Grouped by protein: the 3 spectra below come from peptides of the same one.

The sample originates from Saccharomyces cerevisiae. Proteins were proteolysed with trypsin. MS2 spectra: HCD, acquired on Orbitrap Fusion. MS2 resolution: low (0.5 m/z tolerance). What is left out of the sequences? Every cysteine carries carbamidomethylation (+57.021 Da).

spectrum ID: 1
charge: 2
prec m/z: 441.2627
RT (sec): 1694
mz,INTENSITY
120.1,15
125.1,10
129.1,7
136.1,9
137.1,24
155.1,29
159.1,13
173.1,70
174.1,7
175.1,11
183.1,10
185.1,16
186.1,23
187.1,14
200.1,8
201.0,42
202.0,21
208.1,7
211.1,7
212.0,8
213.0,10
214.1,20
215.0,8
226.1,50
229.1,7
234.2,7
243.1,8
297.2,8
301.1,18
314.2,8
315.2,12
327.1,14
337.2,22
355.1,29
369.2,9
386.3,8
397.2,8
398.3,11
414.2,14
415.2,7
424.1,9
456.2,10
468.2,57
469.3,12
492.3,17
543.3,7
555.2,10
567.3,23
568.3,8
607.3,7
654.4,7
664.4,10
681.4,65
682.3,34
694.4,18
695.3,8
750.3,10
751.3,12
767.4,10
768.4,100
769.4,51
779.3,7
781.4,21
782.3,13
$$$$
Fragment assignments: 155.1 = y1 | 226.1 = y2 | 355.1 = y3 | 468.2 = y4 | 567.3 = y5 | 681.4 = y6 | 768.4 = y7 | 201.0 = b2 | 315.2 = b3 | 414.2 = b4 | 137.1 = y1-H2O | 208.1 = y2-H2O | 337.2 = y3-H2O | 664.4 = y6-NH3 | 750.3 = y7-H2O | 751.3 = y7-NH3 | 183.1 = b2-H2O | 297.2 = b3-H2O | 397.2 = b4-NH3 | 173.1 = a2 | 469.3 = y4 iso1 | 568.3 = y5 iso1 | 682.3 = y6 iso1 | 769.4 = y7 iso1
Likeliest peptide: LSNVLEAK(+8.01) 99%

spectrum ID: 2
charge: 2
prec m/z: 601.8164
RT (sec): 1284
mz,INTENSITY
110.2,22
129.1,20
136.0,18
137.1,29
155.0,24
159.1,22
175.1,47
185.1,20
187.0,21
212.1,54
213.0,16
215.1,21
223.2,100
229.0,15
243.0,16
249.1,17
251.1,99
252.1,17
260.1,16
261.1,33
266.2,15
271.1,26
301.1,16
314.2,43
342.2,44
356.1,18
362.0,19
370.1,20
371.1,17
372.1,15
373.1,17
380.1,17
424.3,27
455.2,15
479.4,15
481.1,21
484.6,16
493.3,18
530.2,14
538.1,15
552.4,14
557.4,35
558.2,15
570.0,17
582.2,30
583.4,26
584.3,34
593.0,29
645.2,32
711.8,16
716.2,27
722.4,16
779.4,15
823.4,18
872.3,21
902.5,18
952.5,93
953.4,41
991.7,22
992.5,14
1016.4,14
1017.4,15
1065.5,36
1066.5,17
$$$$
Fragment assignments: 155.0 = y1 | 212.1 = y2 | 424.3 = y4 | 481.1 = y5 | 582.2 = y6 | 823.4 = y8 | 952.5 = y9 | 1065.5 = y10 | 251.1 = b2 | 380.1 = b3 | 493.3 = b4 | 722.4 = b6 | 779.4 = b7 | 137.1 = y1-H2O | 223.2 = a2 | 593.0 = precursor-H2O++ | 953.4 = y9 iso1 | 1066.5 = y10 iso1
Likeliest peptide: HIELQTGPDGK(+8.01) 99%

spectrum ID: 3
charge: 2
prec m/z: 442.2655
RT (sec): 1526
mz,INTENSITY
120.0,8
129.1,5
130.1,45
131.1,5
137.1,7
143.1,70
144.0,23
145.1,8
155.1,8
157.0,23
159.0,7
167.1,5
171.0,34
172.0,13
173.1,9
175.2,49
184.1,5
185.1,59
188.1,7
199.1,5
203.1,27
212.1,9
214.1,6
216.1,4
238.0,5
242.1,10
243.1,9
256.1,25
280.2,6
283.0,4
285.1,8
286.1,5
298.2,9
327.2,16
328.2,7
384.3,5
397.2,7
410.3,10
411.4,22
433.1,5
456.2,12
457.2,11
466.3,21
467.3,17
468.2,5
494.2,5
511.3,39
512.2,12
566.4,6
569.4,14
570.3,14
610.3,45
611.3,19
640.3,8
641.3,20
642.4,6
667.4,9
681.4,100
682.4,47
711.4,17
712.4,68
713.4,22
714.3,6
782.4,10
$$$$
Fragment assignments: 185.1 = y1 | 298.2 = y2 | 397.2 = y3 | 511.3 = y4 | 610.3 = y5 | 681.4 = y6 | 782.4 = y7 | 203.1 = b2 | 167.1 = y1-H2O | 280.2 = y2-H2O | 494.2 = y4-NH3 | 256.1 = b3-H2O | 175.2 = a2 | 512.2 = y4 iso1 | 611.3 = y5 iso1 | 682.4 = y6 iso1
Likeliest peptide: TTAVNVIR(+10.01) 99%

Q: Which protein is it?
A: Multifunctional protein URA2 (URA2, P07259).